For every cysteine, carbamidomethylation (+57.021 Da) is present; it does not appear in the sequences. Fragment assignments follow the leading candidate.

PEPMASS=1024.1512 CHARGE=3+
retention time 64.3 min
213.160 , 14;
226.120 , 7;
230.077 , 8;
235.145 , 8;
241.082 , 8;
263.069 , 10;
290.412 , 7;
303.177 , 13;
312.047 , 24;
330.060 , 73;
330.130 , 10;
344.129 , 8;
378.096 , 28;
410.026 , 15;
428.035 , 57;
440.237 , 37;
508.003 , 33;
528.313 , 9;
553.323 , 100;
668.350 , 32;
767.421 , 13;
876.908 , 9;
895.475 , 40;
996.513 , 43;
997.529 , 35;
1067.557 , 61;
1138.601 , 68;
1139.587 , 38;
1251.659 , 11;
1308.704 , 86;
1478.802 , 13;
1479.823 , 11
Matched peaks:
  553.323 y4
  1308.704 y12
  1138.601 y10
  1067.557 y9
  996.513 y8
  895.475 y7
  440.237 y3
  668.350 y5
  378.096 internal DDM[+15.9949]
  213.160 b2
  767.421 y6
  1478.802 y14
  303.177 y2
  263.069 internal DM[+15.9949]
  330.130 internal VDD
Putative peptide: IVDDM[+15.9949]FDTM[+15.9949]YAEEGIGLAATQVDIHQR, 0.90
Elemental formula: C131H204N34O47S2; Precursor error: +8.4 ppm; Matched intensity: 61%; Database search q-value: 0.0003; Protein match: Peptide deformylase (def, A6TEU0); Location: 31-57; Species: Klebsiella pneumoniae; Measured neutral mass: 3069.432 Da; Stretches of unproven order: I1-V2, D3-E13, G14-I15, G16-L17, Q26-R27

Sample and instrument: Organism: Klebsiella pneumoniae. Bacterial proteins digested, phosphopeptides enriched, analysed by LC-MS/MS on a TripleTOF 5600. Conditions of this sample: extract: phosphopeptide enrichment. Digested with trypsin. The peptides were measured on TripleTOF 5600.